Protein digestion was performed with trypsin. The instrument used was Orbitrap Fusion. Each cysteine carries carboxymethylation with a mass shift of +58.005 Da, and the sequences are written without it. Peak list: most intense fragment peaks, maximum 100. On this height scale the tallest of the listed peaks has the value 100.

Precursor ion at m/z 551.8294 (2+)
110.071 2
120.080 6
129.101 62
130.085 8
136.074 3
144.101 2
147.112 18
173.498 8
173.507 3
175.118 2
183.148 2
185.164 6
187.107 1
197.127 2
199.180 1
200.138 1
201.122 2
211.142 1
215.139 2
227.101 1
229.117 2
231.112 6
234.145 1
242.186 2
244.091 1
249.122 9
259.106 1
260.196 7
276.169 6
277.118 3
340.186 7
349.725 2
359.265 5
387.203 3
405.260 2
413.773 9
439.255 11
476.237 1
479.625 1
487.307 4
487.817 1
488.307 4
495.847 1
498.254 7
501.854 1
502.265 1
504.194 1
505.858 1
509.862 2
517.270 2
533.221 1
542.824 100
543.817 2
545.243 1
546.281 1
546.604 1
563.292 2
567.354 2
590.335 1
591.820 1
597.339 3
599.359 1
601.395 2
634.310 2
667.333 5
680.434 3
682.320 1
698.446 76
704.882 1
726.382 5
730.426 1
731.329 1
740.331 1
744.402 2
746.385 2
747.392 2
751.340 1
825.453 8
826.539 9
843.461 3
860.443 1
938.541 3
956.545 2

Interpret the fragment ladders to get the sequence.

The precursor ion (m/z 551.8294, charge 2+) has a neutral mass of 1101.644 Da.

The y series goes from the C-terminus, and its starting value is water plus a proton (19.018):
y1 147.112: +128.094 = K
y2 260.196: +113.084 = L/I
y3 359.265: +99.069 = V
y4 488.307: +129.042 = E
y5 601.395: +113.088 = L/I
y6 698.446: +97.051 = P
y7 826.539: +128.093 = K
Spacing between the final y ion and MH+: 276.11 = a gap that may be E + F (this step gives no order)

b series, read from the N-terminus, starting from a proton (1.007):
b2 277.118: +276.111 = a gap that may be E + F (this step gives no order)
b4 502.265: +225.147 = a gap that may be K + P (this step gives no order)
b 843.461: +341.196 = an unread stretch
b 956.545: +113.084 = L/I
Step from the final b ion to the whole peptide (MH+ - H2O): 128.10 = K

What the steps support is <276.111>KPLEVLK; they leave the rest open. L is written for L/I.

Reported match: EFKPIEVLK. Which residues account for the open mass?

EF weighs 276.111, for the gap of 276.111.
Calculated mass 1101.643 Da; observed 1101.644 Da.

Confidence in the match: 99%
Labelled peaks: immonium F 120.080, y1-H2O 129.101, y1-NH3 130.085, y1 147.112, internal PI-CO 183.148, internal EV-CO 201.122, internal PI 211.142, internal EV 229.117, y2-H2O 242.186, a2 249.122, b2-H2O 259.106, y2 260.196, internal FK 276.169, b2 277.118, internal PIE 340.186, y6++ 349.725, y3 359.265, b3-H2O 387.203, y7-NH3++ 405.260, y7++ 413.773, internal PIEV 439.255, y8++ 487.307, y4 488.307, b4 502.265, prec-H2O++ 542.824, b5-H2O 597.339, y5 601.395, y6-H2O 680.434, y6 698.446, b6-H2O 726.382, b7-H2O 825.453, y7 826.539, b7 843.461, b8-H2O 938.541, b8 956.545